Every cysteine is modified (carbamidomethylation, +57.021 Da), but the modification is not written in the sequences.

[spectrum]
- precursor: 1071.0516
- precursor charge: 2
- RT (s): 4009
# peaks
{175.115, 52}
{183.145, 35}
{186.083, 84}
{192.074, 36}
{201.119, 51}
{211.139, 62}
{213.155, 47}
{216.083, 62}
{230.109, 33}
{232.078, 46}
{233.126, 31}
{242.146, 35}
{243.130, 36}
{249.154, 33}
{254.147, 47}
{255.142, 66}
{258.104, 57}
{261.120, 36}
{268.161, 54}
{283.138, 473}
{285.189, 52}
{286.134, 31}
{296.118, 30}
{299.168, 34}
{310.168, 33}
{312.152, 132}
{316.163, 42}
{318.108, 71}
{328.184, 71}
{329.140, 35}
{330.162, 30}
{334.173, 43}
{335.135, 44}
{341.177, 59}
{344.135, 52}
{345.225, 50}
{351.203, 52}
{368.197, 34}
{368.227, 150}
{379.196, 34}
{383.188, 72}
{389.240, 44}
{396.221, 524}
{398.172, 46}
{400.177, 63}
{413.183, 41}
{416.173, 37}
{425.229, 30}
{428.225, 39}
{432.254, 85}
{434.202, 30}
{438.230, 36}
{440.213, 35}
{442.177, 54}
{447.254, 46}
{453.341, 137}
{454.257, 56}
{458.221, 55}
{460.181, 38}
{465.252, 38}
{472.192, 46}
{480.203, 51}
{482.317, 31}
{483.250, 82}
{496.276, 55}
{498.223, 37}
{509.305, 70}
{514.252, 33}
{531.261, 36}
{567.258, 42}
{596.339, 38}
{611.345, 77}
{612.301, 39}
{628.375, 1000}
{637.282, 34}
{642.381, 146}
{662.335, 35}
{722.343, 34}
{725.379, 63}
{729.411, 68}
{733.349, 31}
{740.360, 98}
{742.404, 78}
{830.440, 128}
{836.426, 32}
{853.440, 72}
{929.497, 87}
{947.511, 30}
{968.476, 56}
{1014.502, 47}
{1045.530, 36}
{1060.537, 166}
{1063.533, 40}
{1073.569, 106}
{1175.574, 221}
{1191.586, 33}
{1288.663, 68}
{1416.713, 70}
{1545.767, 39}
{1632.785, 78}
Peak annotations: 345.225 (y3), 432.254 (y4), 628.375 (y6), 830.440 (y8), 929.497 (y9), 1060.537 (y10), 1175.574 (y11), 1288.663 (y12), 1416.713 (y13), 1545.767 (y14), 1632.785 (y15), 1014.502 (y19(2+)), 268.161 (b3), 396.221 (b4), 509.305 (b5), 596.339 (b6), 725.379 (b7), 853.440 (b8), 611.345 (y6-NH3), 379.196 (b4-NH3), 836.426 (b8-NH3), 1063.533 (b10-H2O), 368.227 (a4), 283.138 (int(PGQ)), 299.168 (int(GQL)), 312.152 (int(DPV)), 330.162 (int(LSE)), 458.221 (int(QLSE)), 612.301 (int(PGQLSE))
Peptide: LPGQLSEQIN(+0.98)MVSDPVSGLR [0.99]
Chemical formula: C91H153N25O32S
Error: +2.4 ppm
Share of listed intensity explained: 53%
Cleavages seen: 14 of 19
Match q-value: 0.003
Protein match: Tail tubular protein B (gp34, A9J7C0)
Residues: 24-43
Neutral mass: 2140.089 Da

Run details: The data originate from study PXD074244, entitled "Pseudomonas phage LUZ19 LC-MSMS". Organism: Pseudomonas phage LUZ19. Digestion protease: trypsin. Instrument | impact II.